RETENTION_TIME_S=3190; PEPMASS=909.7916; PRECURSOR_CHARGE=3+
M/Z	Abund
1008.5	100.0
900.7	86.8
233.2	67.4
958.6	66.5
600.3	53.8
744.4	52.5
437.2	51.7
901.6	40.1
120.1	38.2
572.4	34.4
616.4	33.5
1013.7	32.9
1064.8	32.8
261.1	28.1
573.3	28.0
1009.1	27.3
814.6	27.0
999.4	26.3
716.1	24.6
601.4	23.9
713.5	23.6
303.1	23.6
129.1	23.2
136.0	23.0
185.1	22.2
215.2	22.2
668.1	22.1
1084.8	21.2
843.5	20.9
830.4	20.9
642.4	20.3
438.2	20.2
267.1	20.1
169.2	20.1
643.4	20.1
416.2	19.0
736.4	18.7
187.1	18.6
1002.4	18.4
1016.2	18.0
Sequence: [Gln->pyro-Glu]-QLDPYIVGDEHYETALGVQSILQR
Est. probability: 99%
Alternative assignments: n/a
PTMs: cyclisation to pyroglutamate on the N-terminus
Elemental formula: C122H187N31O40
Precursor error: -0.8 ppm
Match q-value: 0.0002
Measured neutral mass: 2726.353 Da
Order taken from the database: Q1-P4, G8-T14, S20-I21, Q23-R24
Matched peaks: 303.1 y2 +QR; 416.2 y3 +L; 616.4 y5 +SI; 744.4 y6 +Q; 843.5 y7 +V; 900.7 y8 +G; 1013.7 y9 +L; 1084.8 y10 +A; 958.6 y17²⁺; 1008.5 y18²⁺ +V; 1064.8 y19²⁺ +I; 437.2 b4; 600.3 b5 +Y; 713.5 b6 +I; 136.0 Y immonium; 438.2 b4 M+1; 601.4 b5 M+1; 901.6 y8 M+1

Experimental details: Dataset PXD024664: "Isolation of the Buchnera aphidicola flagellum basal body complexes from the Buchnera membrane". The biological material was derived from Buchnera aphidicola str. APS (Acyrthosiphon pisum). Experimental condition: strain: APS (symbiont of Acyrthosiphon pisum); material: Buchnera cells isolated from pea aphids; host: Acyrthosiphon pisum line LSR1, 4th instar. Protease: trypsin. Recorded on Orbitrap Fusion. The fragment scans are low resolution (about ±0.5 m/z).